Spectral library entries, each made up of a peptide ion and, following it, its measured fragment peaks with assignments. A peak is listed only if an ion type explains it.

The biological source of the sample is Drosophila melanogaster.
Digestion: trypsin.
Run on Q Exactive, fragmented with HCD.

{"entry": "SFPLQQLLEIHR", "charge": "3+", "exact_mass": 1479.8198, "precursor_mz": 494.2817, "masses": [101.071,102.055,110.071,120.081,175.119,183.149,207.113,211.144,215.139,235.107,242.149,243.133,257.124,268.650,295.150,312.177,339.202,370.210,380.192,416.247,425.262,445.763,467.261,509.792,510.289,536.293,554.303,575.339,580.345,623.866,667.388,780.471,890.518,891.505,908.530,1019.562,1036.590,1149.676], "heights": [0.067,0.037,0.063,0.324,0.200,0.288,1.000,0.120,0.018,0.100,0.053,0.020,0.044,0.018,0.025,0.129,0.145,0.032,0.019,0.020,0.158,0.023,0.164,0.103,0.108,0.027,0.289,0.020,0.085,0.072,0.245,0.152,0.024,0.039,0.161,0.058,0.125,0.037], "annotation": ["immonium Q","immonium E","immonium H","immonium F","y1","int(PL-CO)","a2","int(PL)","int(LE-CO)","b2","int(LQ)","int(LE)","int(QQ)","y4-H2O 2+","y2-NH3","y2","int(PLQ)","int(LQQ)","int(EIH)","y10 3+","y3","y7-H2O 2+","int(PLQQ)","y8-H2O 2+","y8-NH3 2+","y4-H2O","y4","y9 2+","int(PLQQL)","y10 2+","y5","y6","y7-H2O","y7-NH3","y7","y8-NH3","y8","y9"]}
Estimated probability: 0.99

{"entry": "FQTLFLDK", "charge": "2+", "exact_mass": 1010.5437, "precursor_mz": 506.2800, "masses": [101.071,120.081,129.102,130.086,147.113,187.144,197.128,215.139,233.165,244.128,259.107,261.159,262.139,276.134,359.171,362.207,375.224,376.186,377.183,423.739,473.239,522.292,635.375,736.423,847.456,864.480], "heights": [0.029,1.000,0.118,0.070,0.116,0.109,0.035,0.136,0.051,0.019,0.077,0.048,0.145,0.096,0.018,0.081,0.115,0.045,0.023,0.032,0.024,0.121,0.040,0.147,0.062,0.024], "annotation": ["immonium Q","immonium F","y1-H2O","y1-NH3","y1","int(TL-CO)","int(TL-H2O)","int(TL)","int(LF-CO)","y2-H2O","b2-NH3","int(LF)","y2","b2","b3-H2O","int(TLF)","y3","int(FLD)","b3","y7-H2O 2+","b4-NH3","y4","y5","y6","y7-NH3","y7"]}
Estimated probability: 0.99

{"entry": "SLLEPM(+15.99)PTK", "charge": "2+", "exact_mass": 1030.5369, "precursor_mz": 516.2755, "masses": [102.055,129.102,130.086,147.113,173.128,181.097,183.112,199.107,201.123,215.139,230.150,243.133,245.095,248.160,295.154,314.207,327.202,345.213,492.249,525.303,589.301,654.344,700.334,718.344,767.430,831.427], "heights": [0.108,0.257,0.097,0.167,1.000,0.036,0.028,0.035,0.412,0.200,0.047,0.093,0.133,0.079,0.041,0.055,0.044,0.345,0.031,0.179,0.466,0.038,0.068,0.067,0.150,0.119], "annotation": ["immonium E","y1-H2O","y1-NH3","y1","a2","int(PT-H2O)","b2-H2O","int(PT)","b2","int(LE-CO)","y2-H2O","int(LE)","int(PM(+15.99))","y2","y5 2+","b3","y3-H2O","y3","y4","y5-CH4SO","y5","y6-CH4SO","y6-H2O","y6","y7-CH4SO","y7"]}
Estimated probability: 0.99

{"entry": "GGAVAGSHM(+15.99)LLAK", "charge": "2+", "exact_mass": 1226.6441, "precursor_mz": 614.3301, "masses": [110.072,115.050,129.102,130.086,147.113,186.087,218.150,257.160,285.155,328.197,331.233,356.193,436.737,440.255,444.319,472.257,521.790,527.356,582.330,728.413,751.449,808.469,815.438,872.466,879.505,897.427,943.503], "heights": [0.169,0.074,0.424,0.203,0.407,1.000,0.316,0.560,0.327,0.123,0.061,0.088,0.106,0.155,0.093,0.246,0.094,0.067,0.092,0.096,0.089,0.354,0.075,0.265,0.515,0.065,0.398], "annotation": ["immonium H","b2","y1-H2O","y1-NH3","y1","b3","y2","a4","b4","a5","y3","b5","y8 2+","y9-CH4SO 2+","y4","y9 2+","y10 2+","y5-CH4SO","prec-CH4SO 2+","y6","y7-CH4SO","y8-CH4SO","y7","y8","y9-CH4SO","b10","y9"]}
Estimated probability: 0.99